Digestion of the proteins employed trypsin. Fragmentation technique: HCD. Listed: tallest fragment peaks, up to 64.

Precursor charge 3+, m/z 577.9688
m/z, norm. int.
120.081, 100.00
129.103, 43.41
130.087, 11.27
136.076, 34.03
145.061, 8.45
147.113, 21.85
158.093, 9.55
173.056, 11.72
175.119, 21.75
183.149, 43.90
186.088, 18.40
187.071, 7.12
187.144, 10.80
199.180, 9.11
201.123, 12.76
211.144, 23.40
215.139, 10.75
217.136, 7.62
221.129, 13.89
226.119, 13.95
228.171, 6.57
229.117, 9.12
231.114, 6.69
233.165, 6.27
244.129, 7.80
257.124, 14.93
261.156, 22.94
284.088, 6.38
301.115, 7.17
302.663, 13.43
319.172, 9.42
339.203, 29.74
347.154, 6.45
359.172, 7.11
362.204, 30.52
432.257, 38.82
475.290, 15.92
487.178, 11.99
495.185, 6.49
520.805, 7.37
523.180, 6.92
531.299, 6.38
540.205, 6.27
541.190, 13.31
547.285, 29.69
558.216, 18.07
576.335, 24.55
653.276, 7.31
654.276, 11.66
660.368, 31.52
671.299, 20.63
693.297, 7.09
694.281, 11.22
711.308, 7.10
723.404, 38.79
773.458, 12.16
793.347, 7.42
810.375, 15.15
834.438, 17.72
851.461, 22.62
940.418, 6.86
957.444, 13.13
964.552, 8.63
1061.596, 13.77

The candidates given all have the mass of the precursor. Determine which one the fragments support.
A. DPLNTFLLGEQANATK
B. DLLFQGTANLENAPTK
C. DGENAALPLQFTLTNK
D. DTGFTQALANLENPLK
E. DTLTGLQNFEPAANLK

Select C (DGENAALPLQFTLTNK).

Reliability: 99%
Fragment assignments: imm(F) at 120.08; y(1)-H2O at 129.10; y(1)-NH3 at 130.09; a(2) at 145.06; y(1) at 147.11; int NA-CO at 158.09; b(2) at 173.06; int LP-CO at 183.15; int NA at 186.09; int GE at 187.07; int TL-CO at 187.14; int LP at 211.14; int TL at 215.14; y(2)-NH3 at 244.13; int NAA at 257.12; y(2) at 261.16; b(3)-H2O at 284.09; int GEN at 301.12; int PLQ at 339.20; y(3) at 362.20; y(4) at 475.29; b(5) at 487.18; y(9)²⁺ at 531.30; b(6)-H2O at 540.21; b(6)-NH3 at 541.19; b(6) at 558.22; y(5) at 576.34; b(7)-NH3 at 654.28; b(7) at 671.30; y(6) at 723.40; y(7)-NH3 at 834.44; y(7) at 851.46; y(8) at 964.55; y(9) at 1061.60
Looks chimeric with: QSVHSGDVFILDLGSR (3+), giving y(1) at 175.12; y(3) at 319.17; y(4) at 432.26; y(5) at 547.29; y(6) at 660.37; b(7) at 711.31; b(8) at 810.38; b(9) at 957.44